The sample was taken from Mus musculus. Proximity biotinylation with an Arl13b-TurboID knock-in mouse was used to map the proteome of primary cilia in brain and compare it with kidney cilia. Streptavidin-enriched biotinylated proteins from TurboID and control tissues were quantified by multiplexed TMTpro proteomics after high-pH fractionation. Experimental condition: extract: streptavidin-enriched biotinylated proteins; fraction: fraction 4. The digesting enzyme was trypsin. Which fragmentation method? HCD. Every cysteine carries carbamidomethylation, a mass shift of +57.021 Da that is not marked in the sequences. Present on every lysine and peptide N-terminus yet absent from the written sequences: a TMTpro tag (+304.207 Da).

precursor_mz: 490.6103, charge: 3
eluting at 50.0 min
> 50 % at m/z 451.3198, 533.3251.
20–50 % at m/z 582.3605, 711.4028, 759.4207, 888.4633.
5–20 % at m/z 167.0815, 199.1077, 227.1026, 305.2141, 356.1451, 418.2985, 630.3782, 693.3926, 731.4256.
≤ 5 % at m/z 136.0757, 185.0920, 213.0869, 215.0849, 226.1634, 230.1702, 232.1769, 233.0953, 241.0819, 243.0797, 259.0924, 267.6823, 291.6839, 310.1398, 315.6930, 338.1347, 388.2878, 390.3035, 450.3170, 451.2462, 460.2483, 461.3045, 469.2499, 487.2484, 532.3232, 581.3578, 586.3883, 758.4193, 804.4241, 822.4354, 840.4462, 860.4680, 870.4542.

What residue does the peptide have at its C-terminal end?
K (lysine).

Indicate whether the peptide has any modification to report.
No modification to report.

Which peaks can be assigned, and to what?
451.3198 [y1 +K] | 226.1634 [y1^2] | 582.3605 [y2 +M] | 291.6839 [y2^2] | 711.4028 [y3 +E] | 840.4462 [y4 +E] | 469.2499 [y5^2 +P] | 418.2985 [b1 +L] | 533.3251 [b2 +D] | 630.3782 [b3 +P] | 759.4207 [b4 +E] | 888.4633 [b5 +E] | 693.3926 [y3-18] | 822.4354 [y4-18] | 460.2483 [y5-18^2] | 870.4542 [b5-18] | 390.3035 [a1] | 731.4256 [a4] | 860.4680 [a5] | 185.0920 [int. DP-28] | 199.1077 [int. PE-28] | 213.0869 [int. DP] | 227.1026 [int. PE] | 241.0819 [int. EE-18] | 259.0924 [int. EE] | 338.1347 [int. PEE-18] | 356.1451 [int. PEE] | 305.2141 [whole tag]

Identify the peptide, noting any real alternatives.
LDPEEMK
Assignment confidence: almost certain
Competing matches: none

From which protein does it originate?
Mitochondrial import receptor subunit TOM5 homolog (Tomm5, B1AXP6), residues 11 to 17.

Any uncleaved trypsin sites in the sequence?
Missed sites: 0.

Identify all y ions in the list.
y1, y2, y3, y4 and y5.

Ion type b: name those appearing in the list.
b1, b2, b3, b4 and b5.